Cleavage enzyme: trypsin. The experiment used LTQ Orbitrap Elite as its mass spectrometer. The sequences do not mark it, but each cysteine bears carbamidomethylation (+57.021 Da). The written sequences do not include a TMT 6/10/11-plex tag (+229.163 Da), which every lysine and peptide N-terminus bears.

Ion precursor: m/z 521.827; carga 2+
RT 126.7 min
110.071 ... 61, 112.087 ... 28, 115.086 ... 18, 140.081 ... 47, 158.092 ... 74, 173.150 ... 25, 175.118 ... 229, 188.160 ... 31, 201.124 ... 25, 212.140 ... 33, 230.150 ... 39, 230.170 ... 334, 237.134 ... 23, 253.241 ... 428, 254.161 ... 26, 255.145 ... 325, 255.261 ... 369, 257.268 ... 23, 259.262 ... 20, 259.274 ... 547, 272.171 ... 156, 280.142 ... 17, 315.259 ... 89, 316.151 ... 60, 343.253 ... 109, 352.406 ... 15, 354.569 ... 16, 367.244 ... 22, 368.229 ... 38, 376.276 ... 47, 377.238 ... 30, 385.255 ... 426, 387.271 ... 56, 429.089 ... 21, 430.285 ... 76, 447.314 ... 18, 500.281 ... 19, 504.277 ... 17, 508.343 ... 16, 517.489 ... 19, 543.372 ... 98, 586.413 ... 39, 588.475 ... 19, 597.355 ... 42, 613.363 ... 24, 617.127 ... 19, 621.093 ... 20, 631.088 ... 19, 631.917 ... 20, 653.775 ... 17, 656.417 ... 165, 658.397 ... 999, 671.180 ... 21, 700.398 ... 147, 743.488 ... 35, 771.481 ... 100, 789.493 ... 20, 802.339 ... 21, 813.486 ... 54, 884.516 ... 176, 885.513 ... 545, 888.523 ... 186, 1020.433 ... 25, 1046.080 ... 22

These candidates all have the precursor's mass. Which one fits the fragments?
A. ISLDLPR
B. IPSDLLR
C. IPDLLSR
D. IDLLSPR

A fits best. b and y ions with a match: 11 for A, 3 for B, 3 for C and 5 for D.

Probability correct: 99%
Annotation: imm. R-NH3 = 112.087, y1-NH3+ = 158.092, y1+ = 175.118, int SL = 201.124, tag ion = 230.170, y2-H2O+ = 254.161, y2-NH3+ = 255.145, y2+ = 272.171, a1+ = 315.259, int SLD = 316.151, b1+ = 343.253, y3-H2O+ = 367.244, y3-NH3+ = 368.229, y3+ = 385.255, b2+ = 430.285, y4+ = 500.281, b3+ = 543.372, y5+ = 613.363, b4+ = 658.397, y6+ = 700.398, a5+ = 743.488, b5+ = 771.481